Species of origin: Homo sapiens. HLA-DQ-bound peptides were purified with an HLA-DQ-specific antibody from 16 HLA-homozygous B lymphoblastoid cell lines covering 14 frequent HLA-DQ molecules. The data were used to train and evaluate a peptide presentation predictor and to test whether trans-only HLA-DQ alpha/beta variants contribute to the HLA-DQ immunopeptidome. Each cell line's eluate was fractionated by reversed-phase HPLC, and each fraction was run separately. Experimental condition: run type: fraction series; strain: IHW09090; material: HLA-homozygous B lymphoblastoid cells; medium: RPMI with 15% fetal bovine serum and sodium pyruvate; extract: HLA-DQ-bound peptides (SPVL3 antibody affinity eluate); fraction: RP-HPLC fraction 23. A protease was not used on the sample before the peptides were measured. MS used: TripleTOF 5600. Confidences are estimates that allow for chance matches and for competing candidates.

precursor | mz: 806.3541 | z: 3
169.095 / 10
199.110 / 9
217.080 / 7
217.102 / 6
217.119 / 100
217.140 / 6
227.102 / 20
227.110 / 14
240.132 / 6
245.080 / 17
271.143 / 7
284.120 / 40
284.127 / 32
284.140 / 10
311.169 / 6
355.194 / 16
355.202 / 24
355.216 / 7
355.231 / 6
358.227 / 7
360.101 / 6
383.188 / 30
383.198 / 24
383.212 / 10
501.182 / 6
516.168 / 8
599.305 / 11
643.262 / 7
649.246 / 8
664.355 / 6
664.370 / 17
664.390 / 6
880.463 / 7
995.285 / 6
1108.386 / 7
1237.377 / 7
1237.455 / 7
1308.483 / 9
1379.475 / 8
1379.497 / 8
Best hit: EDDELPYSDDENFM[Oxidation]LLIEQS-[Amidated] - uncertain
Neutral mass: 2416.040 Da
Peak labels:
  245.08 b2
  1308.48 b11
  217.08 a2
  360.10 b3